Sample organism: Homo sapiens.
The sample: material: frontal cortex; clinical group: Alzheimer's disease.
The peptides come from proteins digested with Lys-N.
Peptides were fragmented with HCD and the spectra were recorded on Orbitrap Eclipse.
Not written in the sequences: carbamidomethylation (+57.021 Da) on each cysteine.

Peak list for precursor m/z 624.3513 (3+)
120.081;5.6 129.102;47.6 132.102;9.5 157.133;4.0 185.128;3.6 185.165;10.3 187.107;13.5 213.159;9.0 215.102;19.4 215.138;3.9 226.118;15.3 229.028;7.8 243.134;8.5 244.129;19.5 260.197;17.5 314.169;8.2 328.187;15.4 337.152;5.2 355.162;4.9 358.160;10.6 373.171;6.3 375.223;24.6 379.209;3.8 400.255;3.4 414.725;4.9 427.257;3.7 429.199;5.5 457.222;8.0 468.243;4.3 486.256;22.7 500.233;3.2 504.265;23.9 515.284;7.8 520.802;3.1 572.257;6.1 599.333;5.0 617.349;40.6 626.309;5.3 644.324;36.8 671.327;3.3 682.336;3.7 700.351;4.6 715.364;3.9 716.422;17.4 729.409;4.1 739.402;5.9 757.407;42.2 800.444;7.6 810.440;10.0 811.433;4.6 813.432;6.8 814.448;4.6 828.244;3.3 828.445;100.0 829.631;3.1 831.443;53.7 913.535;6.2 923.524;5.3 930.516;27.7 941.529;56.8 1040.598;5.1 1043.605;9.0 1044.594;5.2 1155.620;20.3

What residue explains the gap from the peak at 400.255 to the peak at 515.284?
For a gap of 115.029, the match is aspartate (D), with residue mass 115.027.

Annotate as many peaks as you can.
132.102: y1, 157.133: int. LA-CO, 185.128: int. LA, 185.165: int. LV-CO, 187.107: int. VD-CO, 213.159: int. LV, 215.102: int. VD, 215.138: int. EL-CO, 243.134: int. EL, 244.129: int. DK, 260.197: y2, 314.169: int. ELA, 328.187: int. LVD, 355.162: int. EDK-H2O, 358.160: int. DEL, 373.171: int. EDK, 375.223: y3, 379.209: b7++, 400.255: b4, 414.725: b8++, 427.257: int. ELAL, 429.199: int. LADE, 486.256: y4-H2O, 504.265: y4, 515.284: b5, 520.802: b10++, 599.333: y5-H2O, 617.349: y5, 626.309: b6-H2O, 644.324: b6, 716.422: y6, 729.409: a7, 739.402: b7-H2O, 757.407: b7, 810.440: b8-H2O, 813.432: y7-H2O, 828.445: b8, 831.443: y7, 913.535: a9, 923.524: b9-H2O, 930.516: y8, 941.529: b9, 1040.598: b10, 1043.605: y9, 1155.620: b11

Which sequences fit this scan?
KSLADELALVDVLEDKL
Estimated confidence: 99%

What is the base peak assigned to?
The peak at m/z 828.445 belongs to b8, i.e. the first 8 residues (KSLADELA), charge 1+.

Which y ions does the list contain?
y1, y2, y3, y4, y5, y6, y7, y8 and y9.

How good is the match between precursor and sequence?
The error is +1.2 ppm relative to the theoretical m/z of 624.3506.

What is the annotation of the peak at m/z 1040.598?
m/z 1040.598 represents b10, namely the first 10 residues (KSLADELALV), charge 1+.